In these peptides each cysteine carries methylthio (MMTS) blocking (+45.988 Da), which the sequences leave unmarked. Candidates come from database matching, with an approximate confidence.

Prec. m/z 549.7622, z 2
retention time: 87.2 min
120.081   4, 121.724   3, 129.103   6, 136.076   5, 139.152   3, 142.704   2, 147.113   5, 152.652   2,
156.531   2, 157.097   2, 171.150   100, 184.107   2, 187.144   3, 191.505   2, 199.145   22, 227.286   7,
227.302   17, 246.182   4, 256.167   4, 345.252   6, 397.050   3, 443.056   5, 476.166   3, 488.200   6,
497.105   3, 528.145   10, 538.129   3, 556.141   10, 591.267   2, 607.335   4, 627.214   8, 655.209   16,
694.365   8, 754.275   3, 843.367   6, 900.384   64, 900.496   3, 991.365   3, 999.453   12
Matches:
1. VVGCSCLVVK | 99%
Molecular formula: C45H83N11O12S4; Bond coverage: 8 of 9; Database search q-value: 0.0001; Precursor neutral mass: 1097.510 Da
Peaks accounted for: 147.113 [y1 +K]; 246.182 [y2 +V]; 345.252 [y3 +V]; 607.335 [y5 +CL]; 694.365 [y6 +S]; 843.367 [y7 +C]; 900.384 [y8 +G]; 999.453 [y9 +V]; 199.145 [b2 +VV]; 256.167 [b3 +G]; 754.275 [b7]; 129.103 [y1-H2O]; 171.150 [a2]; 157.097 [internal-VG]; 443.056 [internal-GCSC]

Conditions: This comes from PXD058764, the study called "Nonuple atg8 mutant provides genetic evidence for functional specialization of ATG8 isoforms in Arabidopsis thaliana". Sample organism: Arabidopsis thaliana. Experimental condition: strain: Col-0; material: seedlings, 7-day-old; extract: streptavidin pull-down of biotinylated proteins, on-bead trypsin digest. Peptides were produced with trypsin as the protease. Precursors were fragmented using HCD; instrument: Orbitrap Exploris 480.